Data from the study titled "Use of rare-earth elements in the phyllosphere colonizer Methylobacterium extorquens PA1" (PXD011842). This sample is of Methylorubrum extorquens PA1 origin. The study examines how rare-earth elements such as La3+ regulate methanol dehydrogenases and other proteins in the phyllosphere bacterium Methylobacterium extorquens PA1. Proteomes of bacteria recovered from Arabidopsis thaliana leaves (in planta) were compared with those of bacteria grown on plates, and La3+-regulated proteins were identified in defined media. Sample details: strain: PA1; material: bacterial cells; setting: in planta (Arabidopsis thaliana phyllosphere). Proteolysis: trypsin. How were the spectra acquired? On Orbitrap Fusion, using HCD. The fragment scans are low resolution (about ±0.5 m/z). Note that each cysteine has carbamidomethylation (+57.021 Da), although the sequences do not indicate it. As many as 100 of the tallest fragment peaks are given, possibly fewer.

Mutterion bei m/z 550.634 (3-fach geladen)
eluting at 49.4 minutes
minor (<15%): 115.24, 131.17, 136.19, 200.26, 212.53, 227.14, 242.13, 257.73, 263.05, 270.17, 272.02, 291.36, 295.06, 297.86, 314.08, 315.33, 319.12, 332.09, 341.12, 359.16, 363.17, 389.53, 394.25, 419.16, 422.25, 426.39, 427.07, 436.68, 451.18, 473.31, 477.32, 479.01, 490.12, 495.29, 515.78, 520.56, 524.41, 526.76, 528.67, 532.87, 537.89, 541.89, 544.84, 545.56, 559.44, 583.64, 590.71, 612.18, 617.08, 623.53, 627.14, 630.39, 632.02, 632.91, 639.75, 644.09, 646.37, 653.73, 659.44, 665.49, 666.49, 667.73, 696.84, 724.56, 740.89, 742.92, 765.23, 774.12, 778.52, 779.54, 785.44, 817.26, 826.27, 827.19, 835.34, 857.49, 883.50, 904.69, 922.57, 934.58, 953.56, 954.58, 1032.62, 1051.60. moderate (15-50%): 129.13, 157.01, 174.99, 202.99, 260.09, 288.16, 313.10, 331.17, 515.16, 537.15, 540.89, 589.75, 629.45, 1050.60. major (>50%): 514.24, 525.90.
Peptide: SDGVIKPPAGVDPEIR (very high, 99%)
Elemental formula: C72H120N20O24; Calculated mass: 1648.8784 Da; Intensity explained: 55%; Bonds covered: 11 of 15; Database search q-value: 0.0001; Residues whose order the peaks leave open: S1-D2, P8-A9, P13-E14, I15-R16
Labelled peaks: 525.90 [y10++] | 514.24 [y4] | 589.75 [y11++] | 1050.60 [y10] | 260.09 [b3] | 157.01 [y1-H2O] | 629.45 [y5] | 288.16 [y2] | 331.17 [a4] | 174.99 [y1 or a2] | 202.99 [b2] | 515.16 [y4 iso1] | 724.56 [y14++] | 1051.60 [y10 iso1] | 953.56 [y9] | 242.13 [b3-H2O] | 359.16 [b4] | 544.84 [precursor-H2O+++] | 477.32 [y9++] | 257.73 [y4++] | 785.44 [y7] | 630.39 [y5 iso1] | 954.58 [y9 iso1] | 922.57 [b10] | 646.37 [y12++]